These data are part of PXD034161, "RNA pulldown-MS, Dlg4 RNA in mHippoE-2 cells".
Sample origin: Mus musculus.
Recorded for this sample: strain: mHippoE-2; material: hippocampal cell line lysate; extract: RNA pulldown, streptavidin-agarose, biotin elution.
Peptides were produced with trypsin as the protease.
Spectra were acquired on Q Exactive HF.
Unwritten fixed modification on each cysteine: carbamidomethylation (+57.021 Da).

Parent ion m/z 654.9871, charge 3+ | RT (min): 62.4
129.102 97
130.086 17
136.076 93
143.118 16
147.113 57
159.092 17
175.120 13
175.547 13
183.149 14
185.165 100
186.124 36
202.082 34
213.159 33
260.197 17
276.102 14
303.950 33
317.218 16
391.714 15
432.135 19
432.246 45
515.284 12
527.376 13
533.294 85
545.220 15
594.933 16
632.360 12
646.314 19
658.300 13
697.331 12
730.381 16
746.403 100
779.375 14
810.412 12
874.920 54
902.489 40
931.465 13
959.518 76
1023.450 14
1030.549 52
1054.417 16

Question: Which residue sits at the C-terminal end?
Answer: K (lysine).

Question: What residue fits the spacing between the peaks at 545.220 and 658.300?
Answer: The gap comes to 113.080. The residue that fits is leucine or isoleucine (L/I), residue mass 113.084.

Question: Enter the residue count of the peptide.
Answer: A total of 20 residues.

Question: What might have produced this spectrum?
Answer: SNDDLLAGM[Oxidation]AGGVNVTN[Deamidated]GIK - firm

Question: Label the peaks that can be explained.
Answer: 129.102 y1-H2O, 130.086 y1-NH3, 147.113 y1, 202.082 b2, 260.197 y2, 276.102 int. AGM[Oxidation], 317.218 y3, 432.135 b4, 432.246 y4, 515.284 y5-H2O, 533.294 y5, 545.220 b5, 632.360 y6, 658.300 b6, 746.403 y7, 902.489 y9, 959.518 y10, 1030.549 y11

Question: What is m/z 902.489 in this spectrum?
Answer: The m/z 902.489 peak is y9, meaning the last 9 residues (GVNVTNGIK), charge 1+.

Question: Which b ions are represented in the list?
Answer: b2, b4, b5 and b6.